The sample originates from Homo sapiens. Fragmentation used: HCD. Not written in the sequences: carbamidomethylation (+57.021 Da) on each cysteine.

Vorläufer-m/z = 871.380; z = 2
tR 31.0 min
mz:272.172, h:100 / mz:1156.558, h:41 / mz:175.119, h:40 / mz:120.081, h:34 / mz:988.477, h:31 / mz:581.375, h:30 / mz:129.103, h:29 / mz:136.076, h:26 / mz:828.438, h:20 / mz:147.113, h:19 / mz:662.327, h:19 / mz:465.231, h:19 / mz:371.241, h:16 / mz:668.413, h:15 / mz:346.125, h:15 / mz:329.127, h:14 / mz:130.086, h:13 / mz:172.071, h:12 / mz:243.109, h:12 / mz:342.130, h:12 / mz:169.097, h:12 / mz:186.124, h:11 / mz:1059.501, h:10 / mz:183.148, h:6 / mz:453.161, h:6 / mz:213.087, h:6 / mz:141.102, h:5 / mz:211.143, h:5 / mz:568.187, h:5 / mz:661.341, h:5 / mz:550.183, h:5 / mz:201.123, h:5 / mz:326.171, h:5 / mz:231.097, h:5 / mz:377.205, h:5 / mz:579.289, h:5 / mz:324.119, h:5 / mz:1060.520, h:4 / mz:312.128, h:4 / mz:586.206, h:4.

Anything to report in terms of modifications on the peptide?
Reportable modification: yes; cyclisation to pyroglutamate on the N-terminus.

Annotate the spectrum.
y1 (175.119); y2 (272.172); y3 (371.241); y5 (581.375); y6 (668.413); y7 (828.438); y8 (988.477); y9 (1059.501); y10 (1156.558); b3 (342.130); b5 (586.206); b3-H2O (324.119); b4-H2O (453.161); b5-H2O (568.187); a2 (213.087); int PA-CO (141.102); int PA (169.097); int PI-CO (183.148); int PI (211.143); int ET (231.097); int PAC (329.127); int TED (346.125)

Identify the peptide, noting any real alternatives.
(-17.03)-QETEDPACCSPIVPR, firm, 99%